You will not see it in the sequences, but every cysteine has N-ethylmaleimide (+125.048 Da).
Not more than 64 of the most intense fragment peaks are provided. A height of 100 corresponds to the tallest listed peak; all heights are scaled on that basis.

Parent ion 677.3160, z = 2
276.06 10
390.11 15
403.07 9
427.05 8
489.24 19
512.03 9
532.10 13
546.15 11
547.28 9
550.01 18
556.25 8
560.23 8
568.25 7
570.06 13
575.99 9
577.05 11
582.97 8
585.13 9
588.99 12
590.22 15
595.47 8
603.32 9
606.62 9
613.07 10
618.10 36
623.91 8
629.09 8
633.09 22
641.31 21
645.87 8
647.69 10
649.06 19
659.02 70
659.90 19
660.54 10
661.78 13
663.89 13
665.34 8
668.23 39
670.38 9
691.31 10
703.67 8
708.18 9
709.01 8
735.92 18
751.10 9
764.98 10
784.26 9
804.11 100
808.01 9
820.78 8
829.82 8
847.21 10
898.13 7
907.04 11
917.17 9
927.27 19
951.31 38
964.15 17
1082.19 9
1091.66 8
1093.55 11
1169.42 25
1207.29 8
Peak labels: y3 +TNR at 390.11, y4 +V at 489.24, y5 +E at 618.10, y6 +W at 804.11, y7 +F at 951.31, y8 +M at 1082.19, y9 +S at 1169.42, y9++ at 585.13, b4 at 403.07, b5 +F at 550.01, b6 +W at 735.92, b8 +EV at 964.15, b5-H2O at 532.10, b7-H2O at 847.21, p-H2O++ at 668.23
Candidates:
  PSSMFWEVTNR (near certain, 99%)
Mods: none
Theoretical neutral mass: 1352.6183 Da
Intensity explained: 39%
Backbone bonds with an ion: 7 of 10
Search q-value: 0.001
Neutral mass: 1352.617 Da

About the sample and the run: Protein digestion was performed with trypsin. Instrument = Orbitrap Fusion Lumos; fragmentation = CID. Fragment masses are of low resolution, good to about 0.5 m/z.